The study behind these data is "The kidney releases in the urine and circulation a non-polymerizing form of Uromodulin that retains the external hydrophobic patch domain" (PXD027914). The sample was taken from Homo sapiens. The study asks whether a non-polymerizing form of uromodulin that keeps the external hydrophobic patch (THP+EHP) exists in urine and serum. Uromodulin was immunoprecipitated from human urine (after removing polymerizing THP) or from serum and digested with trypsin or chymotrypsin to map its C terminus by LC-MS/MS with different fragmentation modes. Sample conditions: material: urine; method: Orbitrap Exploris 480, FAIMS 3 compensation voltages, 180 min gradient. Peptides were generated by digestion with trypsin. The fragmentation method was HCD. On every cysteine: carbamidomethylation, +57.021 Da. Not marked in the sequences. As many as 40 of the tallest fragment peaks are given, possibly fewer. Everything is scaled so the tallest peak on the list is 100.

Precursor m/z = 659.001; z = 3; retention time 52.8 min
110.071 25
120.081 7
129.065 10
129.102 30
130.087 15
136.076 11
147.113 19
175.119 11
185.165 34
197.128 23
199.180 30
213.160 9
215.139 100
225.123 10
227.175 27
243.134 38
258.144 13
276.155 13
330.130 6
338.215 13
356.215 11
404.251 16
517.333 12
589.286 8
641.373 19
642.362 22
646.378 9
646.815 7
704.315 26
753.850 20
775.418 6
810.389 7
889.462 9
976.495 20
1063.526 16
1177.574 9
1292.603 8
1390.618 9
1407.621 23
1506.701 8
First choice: EIILVDDNSSNEELKEK
How sure: secure, 99%
Modified residues: none
Formula: C83H139N21O34
Intensity explained: 78%
Backbone bonds with an ion: 15 of 16
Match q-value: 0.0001
Taxon: Homo sapiens
Neutral mass: 1973.981 Da
Residues the ladder does not order: E1-I2
Annotated peaks:
147.113	y1
276.155	y2
404.251	y3
517.333	y4
646.378	y5
775.418	y6
889.462	y7
976.495	y8
1063.526	y9
1177.574	y10
589.286	y10^2
1292.603	y11
1407.621	y12
704.315	y12^2
1506.701	y13
753.850	y13^2
810.389	y14^2
243.134	b2
356.215	b3
129.102	y1-H2O
130.087	y1-NH3
258.144	y2-H2O
225.123	b2-H2O
215.139	a2
185.165	internal LV-CO
199.180	internal II-CO
213.160	internal LV
227.175	internal II
330.130	internal VDD